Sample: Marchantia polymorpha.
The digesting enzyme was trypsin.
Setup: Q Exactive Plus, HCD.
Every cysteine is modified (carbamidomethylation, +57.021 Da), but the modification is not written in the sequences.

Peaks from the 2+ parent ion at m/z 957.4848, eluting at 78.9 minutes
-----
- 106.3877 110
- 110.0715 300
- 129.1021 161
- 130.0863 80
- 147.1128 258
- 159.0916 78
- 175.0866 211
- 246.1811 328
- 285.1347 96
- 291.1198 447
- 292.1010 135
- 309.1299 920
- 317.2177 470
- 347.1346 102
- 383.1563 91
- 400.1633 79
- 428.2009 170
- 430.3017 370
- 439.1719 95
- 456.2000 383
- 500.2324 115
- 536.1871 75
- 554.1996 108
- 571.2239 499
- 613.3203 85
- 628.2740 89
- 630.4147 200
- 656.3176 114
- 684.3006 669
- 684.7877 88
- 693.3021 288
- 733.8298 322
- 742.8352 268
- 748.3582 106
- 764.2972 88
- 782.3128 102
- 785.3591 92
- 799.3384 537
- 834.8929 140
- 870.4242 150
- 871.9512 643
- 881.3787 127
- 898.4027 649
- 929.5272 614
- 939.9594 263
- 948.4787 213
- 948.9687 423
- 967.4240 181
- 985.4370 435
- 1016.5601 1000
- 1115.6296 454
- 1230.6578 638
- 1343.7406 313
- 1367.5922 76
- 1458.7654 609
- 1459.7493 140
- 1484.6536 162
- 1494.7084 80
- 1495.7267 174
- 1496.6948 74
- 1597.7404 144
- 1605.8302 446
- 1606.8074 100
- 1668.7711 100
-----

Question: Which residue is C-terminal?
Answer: Lysine [K].

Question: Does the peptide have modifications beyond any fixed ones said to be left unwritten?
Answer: No, there is none to report.

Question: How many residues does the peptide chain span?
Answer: It has 18 residues.

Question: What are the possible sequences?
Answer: GNHFDLDVSPSDTVIAVK
Confidence: near certain

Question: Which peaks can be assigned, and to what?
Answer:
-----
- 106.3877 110 none
- 110.0715 300 Imm-H
- 129.1021 161 y1-H2O
- 130.0863 80 y1-NH3
- 147.1128 258 y1
- 159.0916 78 none
- 175.0866 211 none
- 246.1811 328 y2
- 285.1347 96 HF internal
- 291.1198 447 b3-H2O
- 292.1010 135 b3-NH3
- 309.1299 920 b3
- 317.2177 470 y3
- 347.1346 102 none
- 383.1563 91 none
- 400.1633 79 HFD internal
- 428.2009 170 a4
- 430.3017 370 y4
- 439.1719 95 b4-NH3
- 456.2000 383 b4
- 500.2324 115 PSDTV internal
- 536.1871 75 none
- 554.1996 108 b5-NH3
- 571.2239 499 b5
- 613.3203 85 PSDTVI internal
- 628.2740 89 none
- 630.4147 200 y6
- 656.3176 114 a6
- 684.3006 669 b6
- 684.7877 88 b13-NH3++
- 693.3021 288 b13++
- 733.8298 322 b14-H2O++
- 742.8352 268 b14++
- 748.3582 106 none
- 764.2972 88 none
- 782.3128 102 b7-NH3
- 785.3591 92 none
- 799.3384 537 b7
- 834.8929 140 b16++
- 870.4242 150 none
- 871.9512 643 y16++
- 881.3787 127 b8-NH3
- 898.4027 649 b8
- 929.5272 614 y9
- 939.9594 263 none
- 948.4787 213 p-H2O++
- 948.9687 423 p-NH3++
- 967.4240 181 b9-H2O
- 985.4370 435 b9
- 1016.5601 1000 y10
- 1115.6296 454 y11
- 1230.6578 638 y12
- 1343.7406 313 y13
- 1367.5922 76 b13-H2O
- 1458.7654 609 y14
- 1459.7493 140 none
- 1484.6536 162 b14
- 1494.7084 80 none
- 1495.7267 174 none
- 1496.6948 74 none
- 1597.7404 144 b15
- 1605.8302 446 y15
- 1606.8074 100 none
- 1668.7711 100 b16
-----

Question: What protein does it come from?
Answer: Ubiquitin receptor RAD23 (AXG93_4689s1330, A0A176WN26), residues 63 to 80; it is shared, with other genes numbering 1.